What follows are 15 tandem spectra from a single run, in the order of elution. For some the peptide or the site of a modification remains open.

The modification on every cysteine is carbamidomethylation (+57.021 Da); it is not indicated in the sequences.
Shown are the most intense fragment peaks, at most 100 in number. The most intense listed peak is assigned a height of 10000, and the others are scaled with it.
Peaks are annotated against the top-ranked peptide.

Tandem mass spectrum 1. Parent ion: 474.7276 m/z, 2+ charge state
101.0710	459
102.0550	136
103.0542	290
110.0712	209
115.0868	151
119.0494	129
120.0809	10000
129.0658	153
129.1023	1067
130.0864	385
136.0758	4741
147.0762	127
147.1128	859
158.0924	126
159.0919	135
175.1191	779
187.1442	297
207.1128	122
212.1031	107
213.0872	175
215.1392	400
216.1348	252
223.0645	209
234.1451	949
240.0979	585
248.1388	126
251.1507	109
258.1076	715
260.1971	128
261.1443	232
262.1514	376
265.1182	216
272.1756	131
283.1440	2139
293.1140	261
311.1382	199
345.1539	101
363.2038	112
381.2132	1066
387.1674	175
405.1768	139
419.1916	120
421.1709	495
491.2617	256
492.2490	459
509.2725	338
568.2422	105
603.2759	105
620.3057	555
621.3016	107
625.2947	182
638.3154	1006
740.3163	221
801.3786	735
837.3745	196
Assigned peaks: none made
First choice: no reliable match

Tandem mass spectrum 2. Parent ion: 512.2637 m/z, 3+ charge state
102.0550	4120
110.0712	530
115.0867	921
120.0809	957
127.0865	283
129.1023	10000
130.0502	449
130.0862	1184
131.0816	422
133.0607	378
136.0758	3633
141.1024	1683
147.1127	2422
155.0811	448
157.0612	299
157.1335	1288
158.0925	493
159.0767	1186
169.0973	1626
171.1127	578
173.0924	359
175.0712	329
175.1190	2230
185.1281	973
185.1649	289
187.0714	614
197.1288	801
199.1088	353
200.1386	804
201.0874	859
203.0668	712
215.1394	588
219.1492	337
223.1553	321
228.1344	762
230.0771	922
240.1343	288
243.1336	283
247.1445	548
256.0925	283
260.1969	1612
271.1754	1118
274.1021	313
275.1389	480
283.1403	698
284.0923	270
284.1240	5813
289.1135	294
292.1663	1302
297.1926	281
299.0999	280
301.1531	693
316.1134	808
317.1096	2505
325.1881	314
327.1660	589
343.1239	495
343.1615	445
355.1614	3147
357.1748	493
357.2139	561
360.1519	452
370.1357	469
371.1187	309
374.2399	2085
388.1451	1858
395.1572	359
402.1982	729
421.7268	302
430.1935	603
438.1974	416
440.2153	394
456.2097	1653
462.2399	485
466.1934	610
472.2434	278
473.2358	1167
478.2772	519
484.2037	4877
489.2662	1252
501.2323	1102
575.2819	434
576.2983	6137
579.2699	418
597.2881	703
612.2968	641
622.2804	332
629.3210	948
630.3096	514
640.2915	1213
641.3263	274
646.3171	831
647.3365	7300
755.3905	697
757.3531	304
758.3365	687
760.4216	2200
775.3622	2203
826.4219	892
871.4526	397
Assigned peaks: 129.10 y1-H2O; 647.34 y5; 102.06 Imm-E; 147.11 y1; 775.36 b7; 760.42 y6; 260.20 y2; 159.08 a2; 130.09 y1-NH3; 629.32 y5-H2O; 646.32 b6; 402.20 b4; 758.34 b7-NH3; 187.07 b2; 630.31 y5-NH3; 871.45 y7-H2O; 274.10 b3; 757.35 b7-H2O; 256.09 b3-H2O
First choice: GESKIMELEEELK
How sure: 0.99

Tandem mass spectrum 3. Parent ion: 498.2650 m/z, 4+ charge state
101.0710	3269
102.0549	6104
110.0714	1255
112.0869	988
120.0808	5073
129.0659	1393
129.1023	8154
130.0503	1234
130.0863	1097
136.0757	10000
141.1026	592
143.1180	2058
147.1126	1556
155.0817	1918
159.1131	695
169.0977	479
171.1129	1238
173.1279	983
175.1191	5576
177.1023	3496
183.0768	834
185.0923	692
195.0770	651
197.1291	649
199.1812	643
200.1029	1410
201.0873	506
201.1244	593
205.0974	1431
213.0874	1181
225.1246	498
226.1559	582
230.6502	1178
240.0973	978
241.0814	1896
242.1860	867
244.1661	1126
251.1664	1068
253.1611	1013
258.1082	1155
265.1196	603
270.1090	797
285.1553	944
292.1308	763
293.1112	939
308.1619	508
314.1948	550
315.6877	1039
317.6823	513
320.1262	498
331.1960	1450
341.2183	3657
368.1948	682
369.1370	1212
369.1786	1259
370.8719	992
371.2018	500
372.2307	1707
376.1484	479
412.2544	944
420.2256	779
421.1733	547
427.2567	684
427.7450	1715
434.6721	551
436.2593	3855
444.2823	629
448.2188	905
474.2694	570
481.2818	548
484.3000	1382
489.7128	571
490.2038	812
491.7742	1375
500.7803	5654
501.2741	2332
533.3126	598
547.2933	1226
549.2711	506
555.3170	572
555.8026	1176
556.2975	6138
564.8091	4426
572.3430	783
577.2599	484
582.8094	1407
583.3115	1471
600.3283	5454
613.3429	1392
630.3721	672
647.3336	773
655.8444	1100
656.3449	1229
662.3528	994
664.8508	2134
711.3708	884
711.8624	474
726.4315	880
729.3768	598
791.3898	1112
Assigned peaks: none made
First choice: no peptide assigned

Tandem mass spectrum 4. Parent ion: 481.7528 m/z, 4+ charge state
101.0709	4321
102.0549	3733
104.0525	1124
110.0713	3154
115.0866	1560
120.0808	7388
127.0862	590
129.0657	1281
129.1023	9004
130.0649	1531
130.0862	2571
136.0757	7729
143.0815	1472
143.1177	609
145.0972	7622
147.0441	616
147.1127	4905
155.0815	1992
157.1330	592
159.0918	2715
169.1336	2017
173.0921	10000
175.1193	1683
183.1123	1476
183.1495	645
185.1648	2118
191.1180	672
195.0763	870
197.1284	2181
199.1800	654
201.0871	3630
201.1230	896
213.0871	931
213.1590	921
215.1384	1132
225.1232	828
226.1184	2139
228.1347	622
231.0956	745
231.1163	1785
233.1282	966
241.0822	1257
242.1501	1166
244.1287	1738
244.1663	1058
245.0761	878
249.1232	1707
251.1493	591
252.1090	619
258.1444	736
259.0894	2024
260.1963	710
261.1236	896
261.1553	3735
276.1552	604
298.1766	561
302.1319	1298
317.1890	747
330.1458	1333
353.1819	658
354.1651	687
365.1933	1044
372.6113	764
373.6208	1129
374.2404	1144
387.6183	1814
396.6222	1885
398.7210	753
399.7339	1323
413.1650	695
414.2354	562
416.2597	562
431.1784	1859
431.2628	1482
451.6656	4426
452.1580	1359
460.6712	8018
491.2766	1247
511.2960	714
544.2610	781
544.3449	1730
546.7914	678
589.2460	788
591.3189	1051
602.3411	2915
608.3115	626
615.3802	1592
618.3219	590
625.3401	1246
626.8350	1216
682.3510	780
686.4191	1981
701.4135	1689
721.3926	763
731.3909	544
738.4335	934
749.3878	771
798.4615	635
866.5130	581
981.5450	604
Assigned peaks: none made
First choice: unassigned

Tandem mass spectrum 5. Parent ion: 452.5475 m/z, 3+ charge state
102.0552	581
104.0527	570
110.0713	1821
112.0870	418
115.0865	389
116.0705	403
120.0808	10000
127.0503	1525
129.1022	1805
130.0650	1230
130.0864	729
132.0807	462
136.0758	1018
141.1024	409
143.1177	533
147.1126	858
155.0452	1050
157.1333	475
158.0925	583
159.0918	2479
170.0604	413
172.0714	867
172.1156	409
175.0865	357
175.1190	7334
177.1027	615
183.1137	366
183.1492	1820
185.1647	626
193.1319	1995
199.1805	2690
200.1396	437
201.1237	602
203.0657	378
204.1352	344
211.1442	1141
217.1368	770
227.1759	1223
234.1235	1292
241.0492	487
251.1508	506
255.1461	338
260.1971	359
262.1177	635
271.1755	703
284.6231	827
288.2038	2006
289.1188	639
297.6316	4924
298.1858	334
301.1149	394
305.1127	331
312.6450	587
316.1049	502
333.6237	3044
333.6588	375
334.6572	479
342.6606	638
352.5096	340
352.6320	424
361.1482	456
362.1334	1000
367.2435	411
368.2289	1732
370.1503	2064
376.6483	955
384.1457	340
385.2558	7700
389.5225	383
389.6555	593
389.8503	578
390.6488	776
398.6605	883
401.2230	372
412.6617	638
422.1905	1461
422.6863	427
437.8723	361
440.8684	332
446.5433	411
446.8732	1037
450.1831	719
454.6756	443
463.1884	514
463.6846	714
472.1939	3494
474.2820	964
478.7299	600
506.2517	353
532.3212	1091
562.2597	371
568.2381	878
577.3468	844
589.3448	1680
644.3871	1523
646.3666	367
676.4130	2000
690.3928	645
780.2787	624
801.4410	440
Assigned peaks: 120.08 Imm-F; 385.26 y3; 175.12 y1; 288.20 y2; 193.13 y3++; 368.23 y3-NH3; 589.34 y5; 422.19 y7++; 532.32 y4; 155.05 b2-NH3; 446.87 prec-NH3+++; 172.07 b2; 271.18 y2-NH3; 690.39 y6; 478.73 y8++; 158.09 y1-NH3; 102.06 Imm-E; 112.09 Imm-R-NH3; 446.54 prec-H2O+++; 367.24 y3-H2O; 301.11 b3; 352.51 y9+++
First choice: GNEVLDTGFPIR with a calcium ion in place of two protons (+37.947 Da) (unlocalised)
How sure: 0.90

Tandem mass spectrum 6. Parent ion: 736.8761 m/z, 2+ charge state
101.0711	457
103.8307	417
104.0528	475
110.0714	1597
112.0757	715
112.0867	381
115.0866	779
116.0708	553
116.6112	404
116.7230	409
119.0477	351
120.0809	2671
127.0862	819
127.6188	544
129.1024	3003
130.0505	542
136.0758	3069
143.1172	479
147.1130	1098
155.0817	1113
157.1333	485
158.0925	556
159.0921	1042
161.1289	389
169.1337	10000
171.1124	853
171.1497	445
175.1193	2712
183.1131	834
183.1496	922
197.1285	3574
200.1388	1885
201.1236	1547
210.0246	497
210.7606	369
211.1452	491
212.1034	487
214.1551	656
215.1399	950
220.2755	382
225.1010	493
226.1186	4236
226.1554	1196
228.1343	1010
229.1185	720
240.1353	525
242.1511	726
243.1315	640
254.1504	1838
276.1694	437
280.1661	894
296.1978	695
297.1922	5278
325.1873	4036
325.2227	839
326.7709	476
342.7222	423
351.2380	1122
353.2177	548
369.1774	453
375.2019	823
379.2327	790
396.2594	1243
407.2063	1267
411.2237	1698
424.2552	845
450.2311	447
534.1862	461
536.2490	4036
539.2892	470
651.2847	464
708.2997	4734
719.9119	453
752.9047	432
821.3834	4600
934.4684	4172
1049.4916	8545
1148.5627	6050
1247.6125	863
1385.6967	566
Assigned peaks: none made
First choice: none found

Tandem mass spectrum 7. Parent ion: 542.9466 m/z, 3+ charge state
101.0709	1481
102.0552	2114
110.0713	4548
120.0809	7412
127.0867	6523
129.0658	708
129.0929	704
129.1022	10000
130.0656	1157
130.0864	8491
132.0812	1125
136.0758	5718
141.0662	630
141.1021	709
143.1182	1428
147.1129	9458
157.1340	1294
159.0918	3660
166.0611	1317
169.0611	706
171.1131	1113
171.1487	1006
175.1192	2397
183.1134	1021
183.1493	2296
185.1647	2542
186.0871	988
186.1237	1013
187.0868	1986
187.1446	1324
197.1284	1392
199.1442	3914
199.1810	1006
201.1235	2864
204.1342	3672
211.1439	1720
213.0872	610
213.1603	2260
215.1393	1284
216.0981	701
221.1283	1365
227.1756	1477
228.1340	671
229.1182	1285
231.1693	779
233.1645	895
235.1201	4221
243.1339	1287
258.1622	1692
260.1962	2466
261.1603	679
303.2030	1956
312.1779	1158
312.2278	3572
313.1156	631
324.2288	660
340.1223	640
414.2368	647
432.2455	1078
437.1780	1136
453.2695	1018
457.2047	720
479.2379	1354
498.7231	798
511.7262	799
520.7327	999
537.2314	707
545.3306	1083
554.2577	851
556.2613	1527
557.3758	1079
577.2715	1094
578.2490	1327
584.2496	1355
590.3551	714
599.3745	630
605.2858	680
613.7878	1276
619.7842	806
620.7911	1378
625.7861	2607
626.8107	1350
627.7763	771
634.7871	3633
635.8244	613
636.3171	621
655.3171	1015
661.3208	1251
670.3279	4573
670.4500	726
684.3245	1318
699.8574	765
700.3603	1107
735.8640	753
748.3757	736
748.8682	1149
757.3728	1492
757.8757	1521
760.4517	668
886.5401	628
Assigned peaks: none made
First choice: not identified

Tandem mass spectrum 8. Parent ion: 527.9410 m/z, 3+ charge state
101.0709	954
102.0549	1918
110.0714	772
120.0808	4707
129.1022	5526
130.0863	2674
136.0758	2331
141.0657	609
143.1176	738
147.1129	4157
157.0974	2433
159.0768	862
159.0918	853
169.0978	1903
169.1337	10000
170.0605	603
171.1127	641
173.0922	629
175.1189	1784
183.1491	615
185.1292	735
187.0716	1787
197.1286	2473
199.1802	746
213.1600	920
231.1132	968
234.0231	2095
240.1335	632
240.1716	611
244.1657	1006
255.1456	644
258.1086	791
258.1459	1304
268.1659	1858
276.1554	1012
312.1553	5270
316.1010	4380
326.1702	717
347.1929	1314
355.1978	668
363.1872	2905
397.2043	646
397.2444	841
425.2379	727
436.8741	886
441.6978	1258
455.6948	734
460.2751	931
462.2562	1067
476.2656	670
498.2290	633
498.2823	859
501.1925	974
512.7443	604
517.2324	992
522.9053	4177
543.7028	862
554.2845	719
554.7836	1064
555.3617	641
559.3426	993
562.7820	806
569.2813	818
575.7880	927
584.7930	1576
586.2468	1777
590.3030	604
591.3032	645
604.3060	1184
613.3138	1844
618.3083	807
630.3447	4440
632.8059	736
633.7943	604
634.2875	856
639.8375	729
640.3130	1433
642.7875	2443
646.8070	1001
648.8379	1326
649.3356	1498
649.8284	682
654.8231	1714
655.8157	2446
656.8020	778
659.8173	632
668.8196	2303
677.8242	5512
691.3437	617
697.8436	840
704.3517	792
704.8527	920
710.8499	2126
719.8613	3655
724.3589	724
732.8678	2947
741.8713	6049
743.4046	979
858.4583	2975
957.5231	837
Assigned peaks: 741.87 y14++; 129.10 a2; 147.11 y1; 732.87 y14-H2O++; 130.09 y1-NH3; 157.10 b2; 102.05 Imm-E; 613.31 y11++; 649.34 y12++ isotope; 648.84 y12++; 347.19 y3; 258.15 a3; 604.31 y11-H2O++; 276.16 y2; 559.34 y5; 460.28 y4; 704.85 y13-NH3++; 704.35 y13-H2O++; 258.11 int. GEA; 639.84 y12-H2O++; 554.28 y10-NH3++
First choice: VGEATETALIVLAEK, carrying a calcium ion in place of two protons (+37.947 Da) at an undetermined site
How sure: 0.90

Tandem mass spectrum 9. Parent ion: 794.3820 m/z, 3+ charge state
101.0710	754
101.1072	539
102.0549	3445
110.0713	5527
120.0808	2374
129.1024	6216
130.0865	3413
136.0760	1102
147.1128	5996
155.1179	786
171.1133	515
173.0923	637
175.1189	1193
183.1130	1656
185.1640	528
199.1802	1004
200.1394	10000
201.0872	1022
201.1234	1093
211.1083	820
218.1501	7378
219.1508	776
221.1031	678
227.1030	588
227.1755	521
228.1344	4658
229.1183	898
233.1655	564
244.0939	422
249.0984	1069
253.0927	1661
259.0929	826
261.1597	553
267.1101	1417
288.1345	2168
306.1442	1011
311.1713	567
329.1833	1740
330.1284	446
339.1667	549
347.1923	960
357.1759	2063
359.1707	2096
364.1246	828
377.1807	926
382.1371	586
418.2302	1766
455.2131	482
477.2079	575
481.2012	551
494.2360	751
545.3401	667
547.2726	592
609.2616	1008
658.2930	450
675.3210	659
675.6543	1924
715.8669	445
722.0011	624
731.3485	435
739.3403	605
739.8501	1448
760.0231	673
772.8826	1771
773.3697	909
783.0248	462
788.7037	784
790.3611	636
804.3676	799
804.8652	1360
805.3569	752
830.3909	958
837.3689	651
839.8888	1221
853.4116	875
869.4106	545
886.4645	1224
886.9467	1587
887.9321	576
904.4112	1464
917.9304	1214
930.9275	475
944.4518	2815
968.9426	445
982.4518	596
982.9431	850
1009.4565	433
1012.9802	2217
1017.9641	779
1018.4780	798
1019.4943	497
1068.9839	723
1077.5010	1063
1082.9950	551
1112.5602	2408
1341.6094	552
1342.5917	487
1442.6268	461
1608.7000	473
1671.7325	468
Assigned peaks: none made
First choice: none found

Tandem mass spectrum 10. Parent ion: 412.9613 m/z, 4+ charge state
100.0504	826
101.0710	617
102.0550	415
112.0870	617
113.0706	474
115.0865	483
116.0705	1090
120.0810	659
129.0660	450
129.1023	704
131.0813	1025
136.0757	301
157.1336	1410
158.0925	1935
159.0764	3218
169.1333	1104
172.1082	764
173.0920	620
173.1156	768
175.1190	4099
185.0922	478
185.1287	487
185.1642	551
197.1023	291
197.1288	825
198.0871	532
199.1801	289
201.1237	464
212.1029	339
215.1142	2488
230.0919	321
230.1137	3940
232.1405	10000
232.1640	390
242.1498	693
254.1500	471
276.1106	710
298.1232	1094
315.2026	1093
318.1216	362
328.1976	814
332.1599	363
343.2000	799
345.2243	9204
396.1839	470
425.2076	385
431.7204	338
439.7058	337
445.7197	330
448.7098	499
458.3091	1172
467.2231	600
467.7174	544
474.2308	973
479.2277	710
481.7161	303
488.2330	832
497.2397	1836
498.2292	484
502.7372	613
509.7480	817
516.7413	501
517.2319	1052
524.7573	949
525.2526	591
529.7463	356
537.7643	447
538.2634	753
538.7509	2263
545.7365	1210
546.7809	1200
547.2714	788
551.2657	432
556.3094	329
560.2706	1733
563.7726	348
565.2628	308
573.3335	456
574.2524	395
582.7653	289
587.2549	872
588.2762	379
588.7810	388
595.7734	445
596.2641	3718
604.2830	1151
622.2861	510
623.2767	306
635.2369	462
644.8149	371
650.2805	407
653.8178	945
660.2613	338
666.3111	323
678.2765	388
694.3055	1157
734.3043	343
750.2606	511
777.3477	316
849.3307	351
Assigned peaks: none made
First choice: not identified

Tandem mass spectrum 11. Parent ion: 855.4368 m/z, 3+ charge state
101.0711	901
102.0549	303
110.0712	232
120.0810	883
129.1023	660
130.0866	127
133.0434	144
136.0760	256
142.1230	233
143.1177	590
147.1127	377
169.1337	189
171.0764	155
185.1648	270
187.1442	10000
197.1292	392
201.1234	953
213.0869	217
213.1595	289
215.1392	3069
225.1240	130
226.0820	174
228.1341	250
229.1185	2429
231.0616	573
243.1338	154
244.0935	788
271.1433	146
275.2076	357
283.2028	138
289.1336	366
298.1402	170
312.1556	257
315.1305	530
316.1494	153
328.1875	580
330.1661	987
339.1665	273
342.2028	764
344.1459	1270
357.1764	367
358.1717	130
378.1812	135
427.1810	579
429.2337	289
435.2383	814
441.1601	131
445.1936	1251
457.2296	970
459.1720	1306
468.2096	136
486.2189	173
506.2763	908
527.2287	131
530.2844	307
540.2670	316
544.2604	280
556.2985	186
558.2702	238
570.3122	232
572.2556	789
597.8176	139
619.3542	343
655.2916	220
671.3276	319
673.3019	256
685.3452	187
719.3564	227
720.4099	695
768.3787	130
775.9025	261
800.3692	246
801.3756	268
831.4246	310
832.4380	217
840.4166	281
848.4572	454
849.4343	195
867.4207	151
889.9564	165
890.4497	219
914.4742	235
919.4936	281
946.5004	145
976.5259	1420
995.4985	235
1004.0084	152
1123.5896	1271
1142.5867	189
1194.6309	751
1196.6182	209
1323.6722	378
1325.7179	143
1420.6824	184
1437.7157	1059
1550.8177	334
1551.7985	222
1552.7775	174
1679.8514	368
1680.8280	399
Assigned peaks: 1437.72 y12; 129.10 y1-H2O; 147.11 y1; 1679.85 y14; 1550.82 y13; 831.42 y14-H2O++; 102.05 Imm-E; 840.42 y14++; 775.90 y13++; 673.30 b7; 719.36 y12++; 655.29 b7-H2O; 849.43 prec-H2O+++; 1420.68 y12-NH3; 889.96 y15++; 946.50 y16++; 768.38 b8-H2O; 130.09 y1-NH3
First choice: AEAGESKIVELEEELRVVGNNLK, carrying a calcium ion in place of two protons (+37.947 Da) at an undetermined site
How sure: 0.40

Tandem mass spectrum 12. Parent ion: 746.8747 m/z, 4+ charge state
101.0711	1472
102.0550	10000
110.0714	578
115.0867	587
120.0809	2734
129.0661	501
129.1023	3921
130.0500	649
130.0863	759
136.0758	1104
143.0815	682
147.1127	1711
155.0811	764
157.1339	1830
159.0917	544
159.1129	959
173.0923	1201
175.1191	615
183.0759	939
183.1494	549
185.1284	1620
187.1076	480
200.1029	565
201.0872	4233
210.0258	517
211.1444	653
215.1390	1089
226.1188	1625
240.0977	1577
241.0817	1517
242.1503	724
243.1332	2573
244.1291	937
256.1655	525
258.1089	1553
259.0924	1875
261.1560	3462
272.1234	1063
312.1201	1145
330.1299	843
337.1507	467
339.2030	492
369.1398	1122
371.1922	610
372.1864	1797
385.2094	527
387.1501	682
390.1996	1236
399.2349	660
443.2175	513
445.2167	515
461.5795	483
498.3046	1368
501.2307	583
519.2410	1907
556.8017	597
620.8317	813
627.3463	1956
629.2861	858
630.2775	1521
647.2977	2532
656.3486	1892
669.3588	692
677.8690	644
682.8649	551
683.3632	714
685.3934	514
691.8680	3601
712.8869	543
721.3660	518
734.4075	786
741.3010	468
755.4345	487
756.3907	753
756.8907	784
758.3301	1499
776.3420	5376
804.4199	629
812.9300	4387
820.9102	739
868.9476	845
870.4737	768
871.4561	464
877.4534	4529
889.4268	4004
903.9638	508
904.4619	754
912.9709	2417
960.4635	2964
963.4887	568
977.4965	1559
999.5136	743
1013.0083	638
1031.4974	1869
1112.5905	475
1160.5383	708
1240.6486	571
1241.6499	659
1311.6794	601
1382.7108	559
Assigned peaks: 102.06 Imm-E; 776.34 y6; 877.45 b15++; 812.93 b14++; 201.09 int. AE; 889.43 y7; 129.10 y1-H2O; 691.87 b12++; 261.16 y2; 960.46 y8; 243.13 int. EL; 647.30 y5; 912.97 b16++; 627.35 b5; 519.24 y4; 656.35 b11++; 259.09 int. EE; 1031.50 y9; 157.13 int. AL-CO; 372.19 y3-H2O; 147.11 y1; 185.13 int. AL; 240.10 int. EQ-H2O; 977.50 b17++; 258.11 int. EQ; 630.28 y5-NH3; 241.08 int. EE-H2O; 758.33 y6-H2O; 101.07 Imm-Q; 498.30 b4; 390.20 y3; 173.09 int. AE-CO; 312.12 int. EEA-H2O; 369.14 int. EQE-H2O; 215.14 int. EL-CO; 272.12 int. AEA; 183.08 int. AE-H2O; 244.13 y2-NH3; 629.29 y5-H2O; 868.95 b15-NH3++; 330.13 int. EEA; 620.83 b10++; 870.47 b7; 130.09 y1-NH3; 904.46 b16-NH3++; 999.51 b8; 242.15 int. LQ; 683.36 b12-NH3++; 1160.54 y10; 143.08 int. AA; 387.15 int. EQE; 1241.65 b10 isotope; 1013.01 b18++; 804.42 b14-NH3++; 371.19 int. ELQ; 1311.68 b11; 556.80 b9++; 115.09 int. AA-CO; 501.23 y4-H2O; 1240.65 b10; 200.10 int. QA; 1382.71 b12; 682.86 b12-H2O++; 385.21 int. AALE; 256.17 int. AAL; 445.22 y7++; 903.96 b16-H2O++; 755.43 b6; 461.58 b12+++; 1112.59 b9
First choice: R(me)LE(me)AEKDELQAALEEAEAALEQEENK
How sure: 0.80

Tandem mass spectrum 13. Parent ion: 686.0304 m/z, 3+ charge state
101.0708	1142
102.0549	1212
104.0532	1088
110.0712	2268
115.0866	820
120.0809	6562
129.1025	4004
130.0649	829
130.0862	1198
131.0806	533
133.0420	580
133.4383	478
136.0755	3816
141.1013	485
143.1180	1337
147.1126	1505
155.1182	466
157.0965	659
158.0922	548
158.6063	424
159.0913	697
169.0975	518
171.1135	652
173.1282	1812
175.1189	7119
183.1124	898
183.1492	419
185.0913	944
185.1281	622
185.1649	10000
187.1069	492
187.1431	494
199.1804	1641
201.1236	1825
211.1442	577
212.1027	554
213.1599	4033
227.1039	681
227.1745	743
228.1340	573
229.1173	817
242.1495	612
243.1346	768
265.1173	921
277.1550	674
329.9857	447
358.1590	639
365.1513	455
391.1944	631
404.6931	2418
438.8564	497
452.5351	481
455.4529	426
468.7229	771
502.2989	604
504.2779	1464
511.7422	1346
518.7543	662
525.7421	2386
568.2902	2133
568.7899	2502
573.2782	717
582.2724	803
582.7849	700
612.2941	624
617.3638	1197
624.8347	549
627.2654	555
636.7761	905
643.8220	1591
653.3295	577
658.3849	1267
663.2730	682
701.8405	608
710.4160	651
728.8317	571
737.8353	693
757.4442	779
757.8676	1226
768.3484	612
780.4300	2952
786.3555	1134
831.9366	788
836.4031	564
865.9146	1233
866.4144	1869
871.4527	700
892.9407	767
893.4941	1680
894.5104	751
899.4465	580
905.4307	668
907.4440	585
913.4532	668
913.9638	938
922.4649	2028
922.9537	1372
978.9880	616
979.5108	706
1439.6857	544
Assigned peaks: 185.16 a2; 175.12 y1; 213.16 b2; 136.08 Imm-Y; 780.43 y6; 922.46 y15++; 866.41 y14++ isotope; 504.28 y4; 865.91 y14++; 102.05 Imm-E; 617.36 y5; 101.07 Imm-Q; 913.96 y15-NH3++; 913.45 y15-H2O++; 391.19 y3; 158.09 y1-NH3
First choice: VLISELDQNLIYLLSER with a potassium ion in place of a proton (+37.956 Da) (unlocalised)
How sure: 0.90

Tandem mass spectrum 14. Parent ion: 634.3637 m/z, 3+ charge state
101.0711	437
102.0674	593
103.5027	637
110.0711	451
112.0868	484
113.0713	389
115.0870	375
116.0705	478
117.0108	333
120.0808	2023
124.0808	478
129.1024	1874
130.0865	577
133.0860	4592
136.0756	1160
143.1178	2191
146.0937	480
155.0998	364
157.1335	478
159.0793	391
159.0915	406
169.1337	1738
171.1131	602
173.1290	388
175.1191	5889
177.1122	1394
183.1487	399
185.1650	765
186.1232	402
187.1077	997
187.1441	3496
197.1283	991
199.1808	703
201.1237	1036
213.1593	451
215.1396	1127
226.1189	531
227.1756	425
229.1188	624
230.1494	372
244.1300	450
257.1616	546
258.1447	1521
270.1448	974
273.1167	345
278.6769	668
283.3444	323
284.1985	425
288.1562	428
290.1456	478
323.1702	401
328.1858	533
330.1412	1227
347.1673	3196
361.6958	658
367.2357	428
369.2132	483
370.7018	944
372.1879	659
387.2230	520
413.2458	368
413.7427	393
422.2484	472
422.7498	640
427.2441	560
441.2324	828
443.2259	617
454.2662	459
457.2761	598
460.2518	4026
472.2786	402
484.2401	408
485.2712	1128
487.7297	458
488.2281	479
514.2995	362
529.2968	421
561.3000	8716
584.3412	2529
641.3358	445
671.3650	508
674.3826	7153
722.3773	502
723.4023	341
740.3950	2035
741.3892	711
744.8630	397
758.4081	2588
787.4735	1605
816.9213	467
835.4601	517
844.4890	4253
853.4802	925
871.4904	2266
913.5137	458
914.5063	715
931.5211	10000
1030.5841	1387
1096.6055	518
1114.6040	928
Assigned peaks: none made
First choice: none found

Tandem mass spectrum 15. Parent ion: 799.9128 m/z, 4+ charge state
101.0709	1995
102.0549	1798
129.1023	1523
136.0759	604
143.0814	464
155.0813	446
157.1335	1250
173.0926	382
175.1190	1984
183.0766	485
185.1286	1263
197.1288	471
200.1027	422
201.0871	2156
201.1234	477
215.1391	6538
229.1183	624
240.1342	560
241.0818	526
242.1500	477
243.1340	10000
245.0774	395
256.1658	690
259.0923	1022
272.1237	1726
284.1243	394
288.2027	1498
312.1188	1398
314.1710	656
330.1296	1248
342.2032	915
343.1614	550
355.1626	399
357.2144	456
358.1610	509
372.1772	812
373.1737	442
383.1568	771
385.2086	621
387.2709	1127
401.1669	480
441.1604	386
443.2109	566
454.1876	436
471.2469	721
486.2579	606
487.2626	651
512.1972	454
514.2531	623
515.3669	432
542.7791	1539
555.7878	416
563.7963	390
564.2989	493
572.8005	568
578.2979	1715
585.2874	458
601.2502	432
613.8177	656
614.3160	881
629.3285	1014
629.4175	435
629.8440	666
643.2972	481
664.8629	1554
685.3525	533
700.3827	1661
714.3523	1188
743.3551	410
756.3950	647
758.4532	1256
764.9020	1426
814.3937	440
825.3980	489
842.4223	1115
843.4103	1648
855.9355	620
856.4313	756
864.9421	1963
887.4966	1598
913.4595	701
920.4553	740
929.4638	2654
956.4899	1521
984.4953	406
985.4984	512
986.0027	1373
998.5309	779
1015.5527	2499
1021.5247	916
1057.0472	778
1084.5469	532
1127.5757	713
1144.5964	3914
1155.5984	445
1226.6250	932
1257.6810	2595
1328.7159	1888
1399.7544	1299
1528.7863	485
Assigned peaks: 243.13 b2; 215.14 a2; 1144.60 y9; 929.46 y16++; 1257.68 y10; 1015.55 y8; 201.09 int. EA; 101.07 Imm-Q; 175.12 y1; 864.94 y15++; 1328.72 y11; 102.05 Imm-E; 272.12 int. AEA; 578.30 b10++; 700.38 y12++; 843.41 b7; 887.50 y7; 664.86 y11++; 542.78 b9++; 956.49 b8; 288.20 y2; 764.90 y13++; 312.12 int. EAE-H2O; 986.00 y17++; 1399.75 y12; 185.13 int. AL; 758.45 y6; 157.13 int. AL-CO; 330.13 int. EAE; 387.27 y3; 259.09 int. EE; 1226.63 b11; 1021.52 y18++; 614.32 b11++ isotope; 372.18 int. LEE; 998.53 y8-NH3; 1057.05 y19++; 856.43 y15-NH3++; 920.46 y16-H2O++; 1127.58 y9-NH3; 256.17 int. AAL; 314.17 b3; 613.82 b11++; 756.40 y13-NH3++; 514.25 int. D(me)E(me)LQ; 385.21 int. E(me)LQ; 855.94 y15-H2O++; 572.80 y9++; 443.21 b4; 343.16 int. AEAA; 1084.55 b9; 241.08 int. EE-H2O; 985.50 y26+++; 564.30 y9-H2O++ isotope; 825.40 b7-H2O; 1528.79 y13; 183.08 int. EA-H2O; 401.17 int. EAEA; 242.15 int. LQ; 143.08 int. AA; 1155.60 b10; 515.37 y4; 200.10 int. QA; 563.80 y9-H2O++; 173.09 int. EA-CO
First choice: LEAEKD(me)E(me)LQAALEEAEAALEQEENKVLR
How sure: 0.40
Other candidates: LEAEK(me)D(me)ELQAALEEAEAALEQEENKVLR [0.20]; LEAE(me)KD(me)ELQAALEEAEAALEQEENKVLR [0.10]; LEAEK(me)DE(me)LQAALEEAEAALEQEENKVLR [0.10]

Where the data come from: Protein cleavage by trypsin. Spectra from Q Exactive Plus, fragmentation method HCD.